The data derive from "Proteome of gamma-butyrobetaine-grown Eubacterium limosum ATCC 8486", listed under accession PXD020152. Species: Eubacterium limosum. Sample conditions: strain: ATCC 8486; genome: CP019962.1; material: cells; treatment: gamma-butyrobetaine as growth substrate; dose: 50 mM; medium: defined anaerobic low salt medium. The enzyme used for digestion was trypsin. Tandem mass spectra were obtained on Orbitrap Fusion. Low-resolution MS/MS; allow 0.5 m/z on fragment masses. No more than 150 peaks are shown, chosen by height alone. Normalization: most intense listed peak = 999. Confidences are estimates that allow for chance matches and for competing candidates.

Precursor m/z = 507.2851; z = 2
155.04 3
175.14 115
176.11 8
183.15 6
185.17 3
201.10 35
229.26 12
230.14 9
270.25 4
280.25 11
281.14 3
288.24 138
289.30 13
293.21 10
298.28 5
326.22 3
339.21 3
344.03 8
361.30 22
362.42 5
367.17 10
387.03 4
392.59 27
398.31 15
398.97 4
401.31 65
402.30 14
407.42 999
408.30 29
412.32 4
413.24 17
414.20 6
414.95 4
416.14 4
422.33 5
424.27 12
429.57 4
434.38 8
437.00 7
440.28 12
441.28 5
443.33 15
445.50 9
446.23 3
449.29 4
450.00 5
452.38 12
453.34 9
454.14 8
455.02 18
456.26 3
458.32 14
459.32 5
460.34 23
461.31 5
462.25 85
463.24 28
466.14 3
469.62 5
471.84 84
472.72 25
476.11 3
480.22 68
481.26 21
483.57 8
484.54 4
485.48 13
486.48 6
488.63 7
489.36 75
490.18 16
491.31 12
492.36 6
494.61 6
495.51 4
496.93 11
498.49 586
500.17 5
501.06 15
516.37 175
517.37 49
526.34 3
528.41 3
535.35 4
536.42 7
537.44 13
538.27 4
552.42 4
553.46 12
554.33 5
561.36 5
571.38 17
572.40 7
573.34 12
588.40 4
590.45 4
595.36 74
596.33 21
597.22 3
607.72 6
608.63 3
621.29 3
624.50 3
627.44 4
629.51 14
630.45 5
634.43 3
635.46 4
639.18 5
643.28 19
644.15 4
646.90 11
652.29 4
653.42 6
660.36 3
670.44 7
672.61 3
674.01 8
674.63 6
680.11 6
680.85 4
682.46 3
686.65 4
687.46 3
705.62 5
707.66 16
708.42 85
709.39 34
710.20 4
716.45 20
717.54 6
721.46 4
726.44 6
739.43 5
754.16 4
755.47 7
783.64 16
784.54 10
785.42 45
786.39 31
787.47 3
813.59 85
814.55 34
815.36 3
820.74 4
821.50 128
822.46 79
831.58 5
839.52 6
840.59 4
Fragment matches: 175.14 (y(1)) | 288.24 (y(2)) | 401.31 (y(3)) | 516.37 (y(4)) | 716.45 (y(6)) | 813.59 (y(7)) | 407.42 (y(7)++) | 201.10 (b(2)) | 480.22 (b(5)-H2O) | 595.36 (b(6)-H2O) | 708.42 (b(7)-H2O) | 821.50 (b(8)-H2O) | 498.49 (prec-H2O++) | 402.30 (y(3) iso1) | 517.37 (y(4) iso1) | 717.54 (y(6) iso1) | 814.55 (y(7) iso1)
Interpretation: EAPSLDIIR (99%)
Modified residues: none
Elemental formula: C44H76N12O15
Theoretical neutral mass: 1012.5553 Da
Matched intensity: 65%
Bonds covered: 6 of 8
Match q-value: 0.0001